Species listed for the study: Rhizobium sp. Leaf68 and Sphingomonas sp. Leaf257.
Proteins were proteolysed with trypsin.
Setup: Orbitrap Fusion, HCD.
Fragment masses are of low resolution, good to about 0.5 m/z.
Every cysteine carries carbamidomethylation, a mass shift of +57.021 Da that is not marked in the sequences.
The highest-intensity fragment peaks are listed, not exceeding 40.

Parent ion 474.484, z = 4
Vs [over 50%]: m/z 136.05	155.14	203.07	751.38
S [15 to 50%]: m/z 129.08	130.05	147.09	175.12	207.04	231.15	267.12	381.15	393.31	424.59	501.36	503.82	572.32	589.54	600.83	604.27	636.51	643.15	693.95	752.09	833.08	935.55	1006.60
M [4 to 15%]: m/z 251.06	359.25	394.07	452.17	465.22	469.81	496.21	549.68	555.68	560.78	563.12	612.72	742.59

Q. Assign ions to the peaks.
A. 129.08 is y1-H2O, 136.05 is imm(Y), 147.09 is y1, 203.07 is a2, 231.15 is b2, 381.15 is y3, 424.59 is y12+++, 496.21 is y4, 501.36 is y14+++, 503.82 is y9++, 555.68 is y15+++, 572.32 is y10++, 600.83 is y11++, 636.51 is y12++, 693.95 is y13++, 742.59 is y14-H2O++, 751.38 is y6, 833.08 is y15++, 935.55 is y8, 1006.60 is y9

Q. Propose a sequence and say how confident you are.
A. VMYDDAGHAAIVRDYAK
Reliability: 99%

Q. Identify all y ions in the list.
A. y1, y3, y4, y6, y8, y9, y10, y11, y12, y13, y14 and y15.

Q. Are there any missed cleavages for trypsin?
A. 1, after R13.

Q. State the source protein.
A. Aminopeptidase (HKX05_02730, A0A7Y7QSK6, Sphingomonas sanguinis), residues 547 to 563; number of other genes with the same peptide: 3.